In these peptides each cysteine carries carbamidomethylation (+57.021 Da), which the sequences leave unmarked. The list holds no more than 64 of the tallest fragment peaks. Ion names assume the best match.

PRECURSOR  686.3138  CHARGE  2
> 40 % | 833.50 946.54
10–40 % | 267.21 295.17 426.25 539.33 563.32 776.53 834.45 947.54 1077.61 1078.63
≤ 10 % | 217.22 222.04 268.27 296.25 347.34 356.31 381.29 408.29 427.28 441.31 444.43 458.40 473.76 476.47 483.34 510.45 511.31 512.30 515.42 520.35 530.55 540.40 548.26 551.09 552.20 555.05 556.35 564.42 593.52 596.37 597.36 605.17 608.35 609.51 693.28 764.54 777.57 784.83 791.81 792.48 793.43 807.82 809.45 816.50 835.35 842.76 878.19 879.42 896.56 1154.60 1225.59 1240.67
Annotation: 833.50 (y8), 946.54 (y9), 426.25 (b3), 1077.61 (y10), 834.45 (y8 iso1), 295.17 (b2), 563.32 (y5), 539.33 (b4), 267.21 (a2), 776.53 (y7), 947.54 (y9 iso1), 1078.63 (y10 iso1), 511.31 (a4), 792.48 (b7-NH3), 809.45 (b7), 427.28 (b3 iso1), 476.47 (y4), 777.57 (y7 iso1), 564.42 (y5 iso1), 896.56 (b8), 1240.67 (y11), 596.37 (b5), 693.28 (b6-NH3), 458.40 (y4-H2O), 540.40 (b4 iso1), 793.43 (b7-NH3 iso1), 816.50 (y8-NH3), 1225.59 (b11), 1154.60 (b10)
Leading candidate: MYMIGNVSEEAK, 0.90
Modifications: none; Error: -5.8 ppm; Intensity explained: 85%; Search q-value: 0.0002; Neutral mass: 1370.613 Da

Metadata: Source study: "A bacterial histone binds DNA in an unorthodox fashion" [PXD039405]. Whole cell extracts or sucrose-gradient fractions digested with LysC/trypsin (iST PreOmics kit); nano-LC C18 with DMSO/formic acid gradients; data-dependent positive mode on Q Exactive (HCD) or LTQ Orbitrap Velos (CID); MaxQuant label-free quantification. Sample details: organism: Bdellovibrio bacteriovorus; material: cells; extract: sucrose gradient top fraction (soluble cytosolic proteins); method: LTQ Orbitrap Velos, CID, 120 min stepped gradient. Peptides were produced with trypsin as the protease. Fragmentation = CID. The fragment scans are low resolution (about ±0.5 m/z).